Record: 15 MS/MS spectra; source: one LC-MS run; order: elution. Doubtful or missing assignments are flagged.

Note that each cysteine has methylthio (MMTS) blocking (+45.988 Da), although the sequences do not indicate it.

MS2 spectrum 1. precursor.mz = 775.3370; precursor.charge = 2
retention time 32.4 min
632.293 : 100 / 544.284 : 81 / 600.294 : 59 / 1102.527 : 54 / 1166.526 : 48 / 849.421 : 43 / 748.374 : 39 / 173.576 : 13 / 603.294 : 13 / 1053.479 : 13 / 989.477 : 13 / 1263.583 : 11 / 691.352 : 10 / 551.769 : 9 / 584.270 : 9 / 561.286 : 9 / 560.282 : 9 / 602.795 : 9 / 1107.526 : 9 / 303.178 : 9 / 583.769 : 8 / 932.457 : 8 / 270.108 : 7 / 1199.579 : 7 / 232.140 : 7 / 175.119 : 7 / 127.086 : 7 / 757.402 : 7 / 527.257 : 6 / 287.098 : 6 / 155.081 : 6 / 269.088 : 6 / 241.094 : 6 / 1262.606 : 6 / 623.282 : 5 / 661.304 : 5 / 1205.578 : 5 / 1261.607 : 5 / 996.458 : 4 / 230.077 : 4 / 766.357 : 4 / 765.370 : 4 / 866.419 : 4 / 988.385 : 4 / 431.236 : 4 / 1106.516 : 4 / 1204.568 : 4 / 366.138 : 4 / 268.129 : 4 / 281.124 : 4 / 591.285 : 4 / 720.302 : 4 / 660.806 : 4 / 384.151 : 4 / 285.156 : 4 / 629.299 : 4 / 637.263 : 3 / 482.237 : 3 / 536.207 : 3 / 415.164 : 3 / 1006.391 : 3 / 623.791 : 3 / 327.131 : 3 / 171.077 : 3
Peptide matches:
- GGPDDRGM(+15.99)GGSRESR (0.90)
Molecular formula: C57H96N24O25S
Matched intensity: 8%
Fragment matches:
175.119,y(1)+
327.131,b(4)+
637.263,b(7)-H2O+
691.352,y(6)+
748.374,y(7)+

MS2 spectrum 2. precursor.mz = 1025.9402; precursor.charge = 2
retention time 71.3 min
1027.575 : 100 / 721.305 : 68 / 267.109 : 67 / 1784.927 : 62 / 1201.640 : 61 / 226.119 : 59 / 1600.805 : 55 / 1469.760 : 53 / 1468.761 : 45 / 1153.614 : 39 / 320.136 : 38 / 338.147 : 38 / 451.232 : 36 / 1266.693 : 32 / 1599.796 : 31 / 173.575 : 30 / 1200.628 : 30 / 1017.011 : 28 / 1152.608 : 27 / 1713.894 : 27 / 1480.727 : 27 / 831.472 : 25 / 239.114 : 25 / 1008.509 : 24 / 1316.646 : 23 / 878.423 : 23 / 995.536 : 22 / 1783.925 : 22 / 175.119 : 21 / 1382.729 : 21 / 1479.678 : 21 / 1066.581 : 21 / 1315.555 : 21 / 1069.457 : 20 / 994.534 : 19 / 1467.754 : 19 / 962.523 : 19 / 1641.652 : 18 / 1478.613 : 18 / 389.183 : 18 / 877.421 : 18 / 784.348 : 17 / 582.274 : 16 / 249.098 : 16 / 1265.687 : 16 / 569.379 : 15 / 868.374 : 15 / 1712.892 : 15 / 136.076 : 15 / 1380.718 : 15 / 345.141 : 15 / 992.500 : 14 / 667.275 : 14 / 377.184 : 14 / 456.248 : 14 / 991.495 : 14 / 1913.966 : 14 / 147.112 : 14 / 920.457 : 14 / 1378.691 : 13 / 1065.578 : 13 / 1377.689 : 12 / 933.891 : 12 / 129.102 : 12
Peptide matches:
- IAPQYYDMSNFPQCEAK (0.90)
Molecular formula: C90H131N21O28S3
Matched intensity: 11%
Fragment matches:
129.102,y(1)-H2O+
136.076,Imm-Y
147.112,y(1)+
721.305,y(6)+
868.374,y(7)+
933.891,y(15)++
1069.457,b(9)+
1478.613,y(12)+
1641.652,y(13)+
Another precursor seems to contribute: HEALMSDLSAYGSSIQALR, 2+, precursor 1025.01. Ions: y(1)+ 175.119, b(2)+ 267.109, b(3)+ 338.147, b(4)+ 451.232, b(5)+ 582.274, y(8)+ 831.472, y(9)+ 994.534, y(10)+ 1065.578, y(11)+ 1152.608, y(12)+ 1265.687, y(13)+ 1380.718, y(14)+ 1467.754

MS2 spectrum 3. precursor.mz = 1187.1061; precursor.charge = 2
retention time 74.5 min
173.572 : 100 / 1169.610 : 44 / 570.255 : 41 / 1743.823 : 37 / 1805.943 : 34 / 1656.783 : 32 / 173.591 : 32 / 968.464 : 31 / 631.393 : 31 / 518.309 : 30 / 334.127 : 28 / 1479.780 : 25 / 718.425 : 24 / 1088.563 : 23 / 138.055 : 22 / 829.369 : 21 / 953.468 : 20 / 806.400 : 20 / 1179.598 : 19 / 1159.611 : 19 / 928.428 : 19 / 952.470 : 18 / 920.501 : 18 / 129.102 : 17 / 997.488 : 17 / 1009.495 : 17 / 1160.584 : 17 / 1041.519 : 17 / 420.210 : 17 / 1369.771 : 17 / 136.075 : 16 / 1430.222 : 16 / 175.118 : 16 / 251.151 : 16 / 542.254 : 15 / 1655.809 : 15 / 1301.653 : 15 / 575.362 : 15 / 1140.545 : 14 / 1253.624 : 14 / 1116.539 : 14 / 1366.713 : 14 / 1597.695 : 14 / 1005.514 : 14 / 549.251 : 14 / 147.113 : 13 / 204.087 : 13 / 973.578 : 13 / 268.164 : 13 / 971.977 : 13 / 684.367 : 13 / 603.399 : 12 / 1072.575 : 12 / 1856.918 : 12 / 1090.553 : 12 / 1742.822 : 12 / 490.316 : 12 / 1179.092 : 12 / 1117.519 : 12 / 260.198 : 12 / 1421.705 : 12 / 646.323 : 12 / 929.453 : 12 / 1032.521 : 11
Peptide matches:
- GPLLHISPAEELYFGSIESGEK (0.90)
Molecular formula: C108H165N25O35
Matched intensity: 22%
Fragment matches:
129.102,y(1)-H2O+
136.075,Imm-Y
147.113,y(1)+
268.164,b(3)+
420.210,y(4)+
490.316,a(5)+
518.309,b(5)+
549.251,y(5)+
603.399,a(6)+
631.393,b(6)+
718.425,b(7)+
806.400,y(8)+
953.468,y(9)+
1116.539,y(10)+
1655.809,y(15)+
1742.822,y(16)+

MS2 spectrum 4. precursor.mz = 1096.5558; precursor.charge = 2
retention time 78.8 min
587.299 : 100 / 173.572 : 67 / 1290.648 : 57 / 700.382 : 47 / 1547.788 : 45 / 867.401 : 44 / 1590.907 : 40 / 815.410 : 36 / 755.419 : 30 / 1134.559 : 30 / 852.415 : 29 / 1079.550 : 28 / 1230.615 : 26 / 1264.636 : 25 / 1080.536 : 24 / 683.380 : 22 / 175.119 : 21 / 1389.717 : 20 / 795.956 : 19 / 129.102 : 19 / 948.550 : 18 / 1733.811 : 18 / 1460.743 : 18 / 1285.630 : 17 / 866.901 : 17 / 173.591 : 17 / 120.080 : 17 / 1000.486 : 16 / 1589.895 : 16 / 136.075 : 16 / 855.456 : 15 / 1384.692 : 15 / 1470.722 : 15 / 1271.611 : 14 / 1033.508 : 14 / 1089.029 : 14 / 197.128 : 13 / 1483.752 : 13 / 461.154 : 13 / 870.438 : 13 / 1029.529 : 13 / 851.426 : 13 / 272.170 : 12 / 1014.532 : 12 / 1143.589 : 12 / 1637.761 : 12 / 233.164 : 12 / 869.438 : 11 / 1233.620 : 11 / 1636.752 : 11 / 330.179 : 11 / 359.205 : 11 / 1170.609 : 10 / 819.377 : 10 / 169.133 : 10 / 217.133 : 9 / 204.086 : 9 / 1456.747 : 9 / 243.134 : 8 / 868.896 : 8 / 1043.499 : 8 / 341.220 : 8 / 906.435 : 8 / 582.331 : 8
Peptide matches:
- MRIGDEILEINGETTKNMK (0.90)
Molecular formula: C91H158N26O32S2
Matched intensity: 9%
Fragment matches:
129.102,y(1)-H2O+
815.410,b(7)+
851.426,y(7)+
1170.609,b(10)+
1264.636,y(11)+
1470.722,b(13)+

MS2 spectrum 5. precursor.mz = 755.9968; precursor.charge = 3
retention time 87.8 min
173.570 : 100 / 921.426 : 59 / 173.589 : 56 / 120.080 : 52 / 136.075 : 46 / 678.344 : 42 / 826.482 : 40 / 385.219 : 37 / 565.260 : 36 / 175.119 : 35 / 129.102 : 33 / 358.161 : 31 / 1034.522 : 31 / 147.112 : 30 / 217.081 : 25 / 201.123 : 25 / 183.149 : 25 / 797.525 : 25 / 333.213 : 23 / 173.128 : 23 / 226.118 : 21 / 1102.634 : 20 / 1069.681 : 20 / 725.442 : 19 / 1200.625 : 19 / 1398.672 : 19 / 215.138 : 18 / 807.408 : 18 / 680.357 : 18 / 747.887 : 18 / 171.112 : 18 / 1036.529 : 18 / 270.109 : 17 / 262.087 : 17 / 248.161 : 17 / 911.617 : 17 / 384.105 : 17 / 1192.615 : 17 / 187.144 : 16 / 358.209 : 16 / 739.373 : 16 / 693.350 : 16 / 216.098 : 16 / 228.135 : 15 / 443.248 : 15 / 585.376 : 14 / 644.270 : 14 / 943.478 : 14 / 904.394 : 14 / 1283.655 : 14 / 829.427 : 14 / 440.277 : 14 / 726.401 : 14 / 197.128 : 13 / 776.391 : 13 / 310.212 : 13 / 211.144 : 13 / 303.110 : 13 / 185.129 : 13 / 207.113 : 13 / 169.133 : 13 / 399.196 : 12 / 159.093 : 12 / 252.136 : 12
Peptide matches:
- YCAYNIGDQSAINELMQMR (0.90)
Molecular formula: C94H148N26O31S4
Matched intensity: 19%
Fragment matches:
136.075,Imm-Y
175.119,y(1)+
384.105,b(3)+
565.260,y(4)+
678.344,y(5)+
904.394,y(7)-NH3+
921.426,y(7)+
1034.522,y(8)+

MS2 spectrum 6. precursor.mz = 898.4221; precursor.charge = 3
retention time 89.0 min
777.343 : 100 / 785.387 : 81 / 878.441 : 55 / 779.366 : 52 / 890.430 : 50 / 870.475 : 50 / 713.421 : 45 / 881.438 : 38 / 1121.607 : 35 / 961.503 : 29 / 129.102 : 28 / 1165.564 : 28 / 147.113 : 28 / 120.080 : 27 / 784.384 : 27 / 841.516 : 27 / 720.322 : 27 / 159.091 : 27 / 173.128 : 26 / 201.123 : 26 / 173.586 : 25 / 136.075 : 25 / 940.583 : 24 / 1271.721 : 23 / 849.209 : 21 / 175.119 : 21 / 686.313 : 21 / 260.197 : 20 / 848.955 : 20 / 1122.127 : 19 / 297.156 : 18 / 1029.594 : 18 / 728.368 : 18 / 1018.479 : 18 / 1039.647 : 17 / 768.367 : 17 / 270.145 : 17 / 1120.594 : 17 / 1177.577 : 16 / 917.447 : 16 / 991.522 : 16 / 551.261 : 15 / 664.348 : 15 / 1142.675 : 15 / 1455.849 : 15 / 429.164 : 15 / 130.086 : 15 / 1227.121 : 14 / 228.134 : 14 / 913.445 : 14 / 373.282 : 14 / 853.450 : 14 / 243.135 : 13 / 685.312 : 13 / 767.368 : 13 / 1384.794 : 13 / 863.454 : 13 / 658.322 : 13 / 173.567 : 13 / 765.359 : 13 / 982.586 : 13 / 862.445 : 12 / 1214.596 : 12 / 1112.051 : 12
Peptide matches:
- ITGTNAEVMPAQWEFQIGPCEGIR (0.90)
Molecular formula: C117H181N31O36S3
Matched intensity: 22%
Fragment matches:
120.080,Imm-F
159.091,Imm-W
175.119,y(1)+
297.156,internal PAQ
720.322,y(6)+
777.343,y(7)+
890.430,y(8)+
917.447,b(9)+
1018.479,y(9)+
1165.564,y(10)+

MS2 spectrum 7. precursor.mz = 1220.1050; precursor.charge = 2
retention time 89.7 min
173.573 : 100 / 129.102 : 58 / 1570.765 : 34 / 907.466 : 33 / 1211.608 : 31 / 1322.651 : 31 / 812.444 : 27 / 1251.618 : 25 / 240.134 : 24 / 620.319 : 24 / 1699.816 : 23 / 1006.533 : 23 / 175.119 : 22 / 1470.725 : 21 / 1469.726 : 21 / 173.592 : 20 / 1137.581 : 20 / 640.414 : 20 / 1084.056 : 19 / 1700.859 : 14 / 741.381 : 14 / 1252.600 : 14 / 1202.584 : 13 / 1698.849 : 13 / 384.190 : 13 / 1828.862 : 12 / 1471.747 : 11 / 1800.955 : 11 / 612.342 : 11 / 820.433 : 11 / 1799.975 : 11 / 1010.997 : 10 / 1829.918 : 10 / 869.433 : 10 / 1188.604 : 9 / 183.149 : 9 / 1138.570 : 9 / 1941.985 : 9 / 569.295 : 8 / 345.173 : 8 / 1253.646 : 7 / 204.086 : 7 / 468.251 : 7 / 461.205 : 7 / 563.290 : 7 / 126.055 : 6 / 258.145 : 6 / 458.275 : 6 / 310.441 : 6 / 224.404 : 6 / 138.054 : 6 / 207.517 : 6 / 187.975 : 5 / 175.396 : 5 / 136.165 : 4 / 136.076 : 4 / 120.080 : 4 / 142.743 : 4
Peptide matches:
- GSEKPLEQTFANMVSSLGSGMIR (0.99)
Molecular formula: C103H171N29O35S2
Matched intensity: 47%
Fragment matches:
120.080,Imm-F
175.119,y(1)+
240.134,internal EK-H2O
258.145,internal EK
384.190,b(4)-H2O+
563.290,y(5)+
569.295,y(11)++
612.342,b(6)+
620.319,y(6)+
741.381,b(7)+
820.433,y(8)+
869.433,b(8)+
907.466,y(9)+
1006.533,y(10)+
1010.997,b(20)++
1137.581,y(11)+
1188.604,b(11)+
1211.608,precursor-NH3++
1251.618,y(12)+
1322.651,y(13)+
1469.726,y(14)+
1470.725,y(14)+ isotope
1570.765,y(15)+
1698.849,y(16)+

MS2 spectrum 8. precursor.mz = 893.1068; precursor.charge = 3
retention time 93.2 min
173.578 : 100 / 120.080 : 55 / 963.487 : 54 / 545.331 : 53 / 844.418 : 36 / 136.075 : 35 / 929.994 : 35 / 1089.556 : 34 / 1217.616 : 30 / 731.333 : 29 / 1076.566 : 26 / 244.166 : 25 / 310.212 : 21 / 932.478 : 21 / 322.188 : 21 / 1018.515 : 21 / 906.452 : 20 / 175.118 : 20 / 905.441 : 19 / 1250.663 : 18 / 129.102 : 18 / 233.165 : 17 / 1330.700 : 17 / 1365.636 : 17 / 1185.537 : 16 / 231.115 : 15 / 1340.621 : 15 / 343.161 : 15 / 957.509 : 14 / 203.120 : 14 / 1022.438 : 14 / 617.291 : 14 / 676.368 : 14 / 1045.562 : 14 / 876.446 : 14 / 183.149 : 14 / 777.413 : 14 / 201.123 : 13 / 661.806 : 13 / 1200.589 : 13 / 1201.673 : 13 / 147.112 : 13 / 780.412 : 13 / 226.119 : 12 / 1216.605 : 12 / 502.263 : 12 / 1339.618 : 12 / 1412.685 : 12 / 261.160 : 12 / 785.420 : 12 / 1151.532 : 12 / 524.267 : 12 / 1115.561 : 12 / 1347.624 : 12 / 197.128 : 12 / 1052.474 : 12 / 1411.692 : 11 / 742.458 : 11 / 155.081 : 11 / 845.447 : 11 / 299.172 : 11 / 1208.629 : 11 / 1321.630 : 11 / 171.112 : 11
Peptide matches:
- GLQVVEHACSVTSLMLGETMPSITK (0.90)
Molecular formula: C113H193N29O37S4
Matched intensity: 23%
Fragment matches:
129.102,y(1)-H2O+
147.112,y(1)+
171.112,b(2)+
299.172,b(3)+
545.331,y(5)+
676.368,y(6)+
777.413,y(7)+
906.452,y(8)+
963.487,y(9)+
1052.474,b(10)-H2O+
1076.566,y(10)+
1151.532,b(11)-H2O+
1339.618,b(13)-H2O+
1340.621,b(13)-NH3+
Another precursor seems to contribute: LGGDLLQALNEITESGR, 2+, precursor 893.47. Ions: y(1)+ 175.118, b(4)+ 343.161, y(9)+ 1018.515, y(10)+ 1089.556, y(11)+ 1217.616, y(12)+ 1330.700

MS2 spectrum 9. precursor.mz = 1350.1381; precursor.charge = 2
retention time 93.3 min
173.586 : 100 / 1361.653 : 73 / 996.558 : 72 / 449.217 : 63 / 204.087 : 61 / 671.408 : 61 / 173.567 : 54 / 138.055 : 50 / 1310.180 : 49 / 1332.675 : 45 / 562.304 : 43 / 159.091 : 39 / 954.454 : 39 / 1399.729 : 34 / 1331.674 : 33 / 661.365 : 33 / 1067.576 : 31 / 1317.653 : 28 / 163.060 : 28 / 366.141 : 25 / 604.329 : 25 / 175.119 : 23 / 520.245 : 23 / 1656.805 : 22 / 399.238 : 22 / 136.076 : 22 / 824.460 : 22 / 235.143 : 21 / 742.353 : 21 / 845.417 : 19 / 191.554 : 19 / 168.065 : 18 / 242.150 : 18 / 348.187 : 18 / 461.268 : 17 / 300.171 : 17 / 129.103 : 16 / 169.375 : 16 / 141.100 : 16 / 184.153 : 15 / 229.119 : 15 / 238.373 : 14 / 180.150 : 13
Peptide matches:
- YVWLVYEQEQPLSCDEPILSNK (0.90)
Molecular formula: C122H183N27O38S2
Matched intensity: 31%
Fragment matches:
129.103,y(1)-H2O+
136.076,Imm-Y
159.091,Imm-W
235.143,a(2)+
348.187,y(3)+
399.238,internal VWL
449.217,b(3)+
461.268,y(4)+
562.304,b(4)+
661.365,b(5)+
671.408,y(6)+
1361.653,y(12)+

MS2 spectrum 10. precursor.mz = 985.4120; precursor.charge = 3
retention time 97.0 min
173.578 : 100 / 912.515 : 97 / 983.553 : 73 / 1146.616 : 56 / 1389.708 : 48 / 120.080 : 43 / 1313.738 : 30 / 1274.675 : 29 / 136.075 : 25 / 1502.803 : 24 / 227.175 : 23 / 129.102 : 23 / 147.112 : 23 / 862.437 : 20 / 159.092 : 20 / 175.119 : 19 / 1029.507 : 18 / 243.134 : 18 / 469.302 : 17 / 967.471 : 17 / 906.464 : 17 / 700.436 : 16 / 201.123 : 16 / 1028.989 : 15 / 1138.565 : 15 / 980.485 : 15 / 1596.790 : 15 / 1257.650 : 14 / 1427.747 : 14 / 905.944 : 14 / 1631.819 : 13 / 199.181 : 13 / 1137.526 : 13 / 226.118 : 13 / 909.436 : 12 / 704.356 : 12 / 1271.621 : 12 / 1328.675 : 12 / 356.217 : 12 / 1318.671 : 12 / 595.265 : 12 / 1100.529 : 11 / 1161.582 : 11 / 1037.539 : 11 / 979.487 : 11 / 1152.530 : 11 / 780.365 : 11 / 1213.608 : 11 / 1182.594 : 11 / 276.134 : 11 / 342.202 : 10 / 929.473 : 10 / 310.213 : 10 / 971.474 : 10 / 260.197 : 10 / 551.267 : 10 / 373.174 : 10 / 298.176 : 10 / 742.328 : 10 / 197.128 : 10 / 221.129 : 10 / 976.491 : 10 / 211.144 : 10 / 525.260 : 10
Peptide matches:
- (+42.01)-MEDSM(+15.99)DMDMSPLRPQNYLFGCELK (0.45)
- (+42.01)-MEDSMDM(+15.99)DMSPLRPQNYLFGCELK (0.35)
- (+42.01)-M(+15.99)EDSMDMDMSPLRPQNYLFGCELK (0.10)
Positional isomers that this scan does not fully resolve.
Fragment matches (best match):
120.080,Imm-F
129.102,y(1)-H2O+
136.075,Imm-Y
147.112,y(1)+
260.197,y(2)+
595.265,y(5)+
742.328,y(6)+
862.437,y(14)++
971.474,y(16)++
1028.989,y(17)++
Another precursor seems to contribute: LLLELDQYAPDVAELIR, 2+, precursor 986.05. Ions: y(1)+ 175.119, b(2)+ 227.175, b(4)+ 469.302, y(6)+ 700.436, y(8)+ 912.515, y(9)+ 983.553, y(10)+ 1146.616, y(11)+ 1274.675, y(12)+ 1389.708

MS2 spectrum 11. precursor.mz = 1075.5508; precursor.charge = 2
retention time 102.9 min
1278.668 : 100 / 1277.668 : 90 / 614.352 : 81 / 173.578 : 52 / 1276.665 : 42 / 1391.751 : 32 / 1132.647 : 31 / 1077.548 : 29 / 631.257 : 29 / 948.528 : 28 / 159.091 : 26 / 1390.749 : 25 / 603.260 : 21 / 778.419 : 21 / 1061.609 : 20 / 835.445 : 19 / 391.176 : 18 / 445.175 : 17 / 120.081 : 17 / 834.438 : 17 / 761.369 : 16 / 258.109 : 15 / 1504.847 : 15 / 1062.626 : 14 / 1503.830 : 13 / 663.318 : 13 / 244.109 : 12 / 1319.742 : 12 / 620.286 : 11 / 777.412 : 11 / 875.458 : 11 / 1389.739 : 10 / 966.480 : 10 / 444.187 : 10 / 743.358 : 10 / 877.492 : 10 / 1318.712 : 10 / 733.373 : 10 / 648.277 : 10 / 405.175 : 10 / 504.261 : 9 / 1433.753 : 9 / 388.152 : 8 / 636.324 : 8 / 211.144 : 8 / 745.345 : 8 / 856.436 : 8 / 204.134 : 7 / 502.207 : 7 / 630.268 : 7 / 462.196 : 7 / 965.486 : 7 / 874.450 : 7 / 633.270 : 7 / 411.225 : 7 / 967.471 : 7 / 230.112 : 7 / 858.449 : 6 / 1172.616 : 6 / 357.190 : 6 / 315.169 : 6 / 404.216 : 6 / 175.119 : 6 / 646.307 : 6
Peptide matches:
- QEFGWIIPTLMGYPLAEGK (0.99)
Molecular formula: C102H152N22O27S
Matched intensity: 42%
Fragment matches:
120.081,Imm-F
159.091,Imm-W
204.134,y(2)+
230.112,a(2)+
258.109,b(2)+
315.169,y(3)-H2O+
357.190,internal GWI
388.152,b(3)-NH3+
391.176,internal FGW
404.216,y(4)+
405.175,b(3)+
411.225,internal PLAE
444.187,b(4)-H2O+
445.175,b(4)-NH3+
462.196,b(4)+
504.261,internal FGWI
614.352,y(6)+
620.286,a(5)+
630.268,b(5)-H2O+
631.257,b(5)-NH3+
648.277,b(5)+
663.318,internal PTLMGY
733.373,a(6)+
743.358,b(6)-H2O+
761.369,b(6)+
777.412,y(7)+
834.438,y(8)+
856.436,b(7)-H2O+
874.450,b(7)+
965.486,y(9)+
1276.665,y(12)+
1389.739,y(13)+
Another precursor seems to contribute: EANFEENWAIAVNYLAAAR, 2+, precursor 1076.53. Ions: y(1)+ 175.119, y(7)+ 778.419, y(8)+ 877.492, y(9)+ 948.528, y(10)+ 1061.609, y(11)+ 1132.647

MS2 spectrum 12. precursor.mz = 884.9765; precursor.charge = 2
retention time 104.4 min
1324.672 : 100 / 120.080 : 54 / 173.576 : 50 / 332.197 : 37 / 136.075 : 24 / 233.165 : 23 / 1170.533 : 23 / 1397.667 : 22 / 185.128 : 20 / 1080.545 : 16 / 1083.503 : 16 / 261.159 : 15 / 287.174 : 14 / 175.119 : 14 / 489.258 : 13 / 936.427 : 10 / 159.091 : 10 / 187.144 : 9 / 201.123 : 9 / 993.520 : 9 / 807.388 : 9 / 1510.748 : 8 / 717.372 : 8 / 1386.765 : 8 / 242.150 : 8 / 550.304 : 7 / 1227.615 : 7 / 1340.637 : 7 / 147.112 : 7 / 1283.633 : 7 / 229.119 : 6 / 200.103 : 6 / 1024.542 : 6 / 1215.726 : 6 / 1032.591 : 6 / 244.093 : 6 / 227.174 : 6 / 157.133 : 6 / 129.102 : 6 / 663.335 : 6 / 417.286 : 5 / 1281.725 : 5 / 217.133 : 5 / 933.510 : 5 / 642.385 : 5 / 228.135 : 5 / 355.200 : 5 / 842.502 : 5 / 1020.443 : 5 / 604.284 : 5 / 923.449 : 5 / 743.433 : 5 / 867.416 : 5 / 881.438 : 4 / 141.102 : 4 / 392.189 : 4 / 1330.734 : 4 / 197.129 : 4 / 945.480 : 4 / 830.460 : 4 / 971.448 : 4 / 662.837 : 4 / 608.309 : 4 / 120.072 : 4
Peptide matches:
- IAFIPFSYLIDQWR (0.99)
Molecular formula: C88H125N19O20
Matched intensity: 50%
Fragment matches:
120.080,Imm-F
136.075,Imm-Y
157.133,a(2)+
159.091,Imm-W
175.119,y(1)+
185.128,b(2)+
201.123,internal ID-CO
227.174,internal LI
229.119,internal ID
244.093,internal DQ
332.197,b(3)+
489.258,y(3)+
604.284,y(4)+
608.309,internal PFSYL
662.837,y(10)++
663.335,y(10)++ isotope
717.372,y(5)+
830.460,y(6)+
993.520,y(7)+
1080.545,y(8)+
1227.615,y(9)+
1324.672,y(10)+
Another precursor seems to contribute: LFIGGLSFETTDDSLR, 2+, precursor 885.95. Ions: b(2)+ 261.159, y(7)+ 807.388, y(8)+ 936.427, y(10)+ 1170.533, y(12)+ 1340.637, y(14)+ 1510.748

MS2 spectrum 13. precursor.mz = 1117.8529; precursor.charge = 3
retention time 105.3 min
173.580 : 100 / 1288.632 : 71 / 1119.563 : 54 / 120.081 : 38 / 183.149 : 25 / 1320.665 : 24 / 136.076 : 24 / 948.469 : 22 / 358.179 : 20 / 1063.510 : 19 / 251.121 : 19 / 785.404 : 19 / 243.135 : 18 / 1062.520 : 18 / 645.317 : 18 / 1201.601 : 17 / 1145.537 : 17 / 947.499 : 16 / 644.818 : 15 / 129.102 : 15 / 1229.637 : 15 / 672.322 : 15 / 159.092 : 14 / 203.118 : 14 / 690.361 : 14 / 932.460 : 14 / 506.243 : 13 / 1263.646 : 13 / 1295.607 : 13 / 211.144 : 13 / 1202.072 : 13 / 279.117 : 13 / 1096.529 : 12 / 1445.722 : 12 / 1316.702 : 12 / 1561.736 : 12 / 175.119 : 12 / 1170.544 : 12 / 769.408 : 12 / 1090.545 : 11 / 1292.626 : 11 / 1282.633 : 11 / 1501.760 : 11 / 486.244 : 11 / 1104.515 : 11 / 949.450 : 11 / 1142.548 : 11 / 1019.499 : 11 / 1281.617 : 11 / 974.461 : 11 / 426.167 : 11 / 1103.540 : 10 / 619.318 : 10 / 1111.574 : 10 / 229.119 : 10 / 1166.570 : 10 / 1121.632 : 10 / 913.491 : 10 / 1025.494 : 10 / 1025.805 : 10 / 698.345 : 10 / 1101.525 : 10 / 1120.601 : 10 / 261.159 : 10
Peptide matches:
- FMPIM(+15.99)QWLYFDALECLPEDKEALTEEK (0.85)
Molecular formula: C152H227N31O46S4
Matched intensity: 32%
Fragment matches:
120.081,Imm-F
129.102,y(1)-H2O+
136.076,Imm-Y
159.092,Imm-W
251.121,a(2)+
279.117,b(2)+
358.179,internal PIM(+15.99)
426.167,internal YFD
506.243,y(4)+
619.318,y(5)+
644.818,y(11)++
645.317,y(11)++ isotope
690.361,y(6)+
947.499,y(8)+
1062.520,y(9)+
1063.510,b(8)+
1288.632,y(11)+

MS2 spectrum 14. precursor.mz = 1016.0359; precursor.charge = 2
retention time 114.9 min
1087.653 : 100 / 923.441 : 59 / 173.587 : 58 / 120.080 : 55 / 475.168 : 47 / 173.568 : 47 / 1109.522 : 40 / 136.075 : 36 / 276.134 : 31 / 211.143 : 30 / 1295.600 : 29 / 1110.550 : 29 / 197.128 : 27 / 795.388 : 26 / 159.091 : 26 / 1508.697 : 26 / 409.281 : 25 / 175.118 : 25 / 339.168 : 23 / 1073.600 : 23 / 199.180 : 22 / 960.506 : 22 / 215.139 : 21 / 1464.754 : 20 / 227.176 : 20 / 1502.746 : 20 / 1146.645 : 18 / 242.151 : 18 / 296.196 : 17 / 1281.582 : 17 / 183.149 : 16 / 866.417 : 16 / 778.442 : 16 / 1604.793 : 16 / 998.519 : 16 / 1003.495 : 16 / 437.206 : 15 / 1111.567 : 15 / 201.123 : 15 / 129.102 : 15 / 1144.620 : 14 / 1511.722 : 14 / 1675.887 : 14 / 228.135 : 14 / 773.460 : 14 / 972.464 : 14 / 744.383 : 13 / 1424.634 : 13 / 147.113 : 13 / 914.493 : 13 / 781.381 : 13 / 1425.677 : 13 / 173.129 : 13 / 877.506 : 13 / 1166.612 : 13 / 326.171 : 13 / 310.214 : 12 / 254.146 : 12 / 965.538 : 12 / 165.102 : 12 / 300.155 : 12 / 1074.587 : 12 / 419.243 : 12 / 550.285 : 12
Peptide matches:
- QLDPLCDIPLVGFINSLK (0.90)
Molecular formula: C92H151N21O26S2
Matched intensity: 26%
Fragment matches:
120.080,Imm-F
129.102,y(1)-H2O+
147.113,y(1)+
242.151,b(2)+
310.214,internal PLV
326.171,internal LDP
339.168,b(3)-H2O+
437.206,b(4)-NH3+
475.168,internal DPLC
550.285,b(5)-NH3+
778.442,y(7)+
877.506,y(8)+
1087.653,y(10)+
1464.754,y(13)+

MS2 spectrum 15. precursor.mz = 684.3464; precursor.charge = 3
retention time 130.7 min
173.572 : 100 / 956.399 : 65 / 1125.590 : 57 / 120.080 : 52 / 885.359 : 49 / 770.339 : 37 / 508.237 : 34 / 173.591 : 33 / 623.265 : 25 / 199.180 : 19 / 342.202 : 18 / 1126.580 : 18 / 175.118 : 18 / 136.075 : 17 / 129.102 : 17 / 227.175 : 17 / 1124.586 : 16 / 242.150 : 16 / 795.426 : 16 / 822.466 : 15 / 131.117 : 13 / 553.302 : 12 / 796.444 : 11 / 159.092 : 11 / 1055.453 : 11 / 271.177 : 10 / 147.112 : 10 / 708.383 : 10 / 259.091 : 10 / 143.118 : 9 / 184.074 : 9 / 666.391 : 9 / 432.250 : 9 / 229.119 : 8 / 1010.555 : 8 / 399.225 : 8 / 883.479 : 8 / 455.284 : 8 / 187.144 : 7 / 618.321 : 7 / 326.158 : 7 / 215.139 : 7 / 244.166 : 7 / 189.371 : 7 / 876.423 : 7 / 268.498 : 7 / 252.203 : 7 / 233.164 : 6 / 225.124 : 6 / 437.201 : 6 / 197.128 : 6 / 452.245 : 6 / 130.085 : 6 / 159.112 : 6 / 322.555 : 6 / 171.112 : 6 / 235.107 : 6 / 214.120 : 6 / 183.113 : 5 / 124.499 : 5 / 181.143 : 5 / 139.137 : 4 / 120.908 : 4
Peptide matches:
- ILLDLVEEAVADFDACIR (0.98)
Molecular formula: C90H147N21O29S2
Matched intensity: 40%
Fragment matches:
120.080,Imm-F
175.118,y(1)+
199.180,a(2)+
227.175,b(2)+
242.150,internal AVA
271.177,y(2)-NH3+
342.202,internal LLD
437.201,y(3)+
455.284,b(4)+
508.237,y(4)+
623.265,y(5)+
770.339,y(6)+
885.359,y(7)+
956.399,y(8)+
1055.453,y(9)+

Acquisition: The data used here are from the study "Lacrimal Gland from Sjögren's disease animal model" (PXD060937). Source organism: Mus musculus. Conditions of this sample: material: lacrimal gland; strain: NOR/LtJ (NOD-derived); health: Sjögren's disease model (dry eye); time: 38 weeks of age; extract: urea lysate, S-Trap tryptic digest. Digestion was done with trypsin. Spectra from Orbitrap Fusion ETD, fragmentation method HCD.